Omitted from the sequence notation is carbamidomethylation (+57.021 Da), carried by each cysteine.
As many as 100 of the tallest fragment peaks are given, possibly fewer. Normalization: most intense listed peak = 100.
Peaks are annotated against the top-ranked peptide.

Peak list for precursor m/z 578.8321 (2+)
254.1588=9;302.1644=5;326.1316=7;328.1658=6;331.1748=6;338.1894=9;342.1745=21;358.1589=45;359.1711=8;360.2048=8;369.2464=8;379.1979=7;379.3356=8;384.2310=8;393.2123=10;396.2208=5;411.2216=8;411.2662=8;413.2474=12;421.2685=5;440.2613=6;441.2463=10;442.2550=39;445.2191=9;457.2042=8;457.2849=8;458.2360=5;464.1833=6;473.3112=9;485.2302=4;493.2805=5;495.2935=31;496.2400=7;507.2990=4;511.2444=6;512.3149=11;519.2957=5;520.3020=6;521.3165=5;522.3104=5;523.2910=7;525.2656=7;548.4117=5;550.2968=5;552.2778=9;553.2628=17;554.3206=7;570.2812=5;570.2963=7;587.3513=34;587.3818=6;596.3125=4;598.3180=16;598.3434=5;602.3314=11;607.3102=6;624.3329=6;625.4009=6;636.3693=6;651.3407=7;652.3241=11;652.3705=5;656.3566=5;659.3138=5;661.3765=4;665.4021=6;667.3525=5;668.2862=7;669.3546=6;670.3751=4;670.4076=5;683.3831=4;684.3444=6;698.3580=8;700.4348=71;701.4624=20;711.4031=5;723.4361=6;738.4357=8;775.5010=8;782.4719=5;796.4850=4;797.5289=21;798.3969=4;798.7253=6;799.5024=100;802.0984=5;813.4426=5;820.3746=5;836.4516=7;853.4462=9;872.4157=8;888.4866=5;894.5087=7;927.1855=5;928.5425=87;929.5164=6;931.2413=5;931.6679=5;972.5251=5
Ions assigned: 799.50 = y7, 928.54 = y8, 700.43 = y6, 358.16 = b3, 587.35 = y5, 342.17 = internal LNN, 512.31 = y9-H2O++, 441.25 = internal VLNN, 473.31 = y4, 684.34 = b6, 656.36 = a6, 782.47 = y7-NH3, 521.32 = y9++, 798.40 = b7
Call: DLEVLNNVLK (high, 99%)
Mods: none
Chemical formula: C51H89N13O17
Precursor mass error: -0.3 ppm
Share of listed intensity explained: 38%
Backbone bonds with an ion: 7 of 9
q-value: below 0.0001
Protein: Protein mss51 (mss51, Q9UTB4)
Protein positions: 317-326
Species: Schizosaccharomyces pombe
Precursor neutral mass: 1155.650 Da
Order not shown by the fragments: V8-K10

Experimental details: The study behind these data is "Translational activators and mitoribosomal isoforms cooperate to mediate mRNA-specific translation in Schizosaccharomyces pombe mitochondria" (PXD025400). In terms of species, the sample is from Schizosaccharomyces pombe 927. Sample details: material: mitochondria; extract: anti-cMyc immunoprecipitate. Cleaved with trypsin. Source instrument: timsTOF Pro.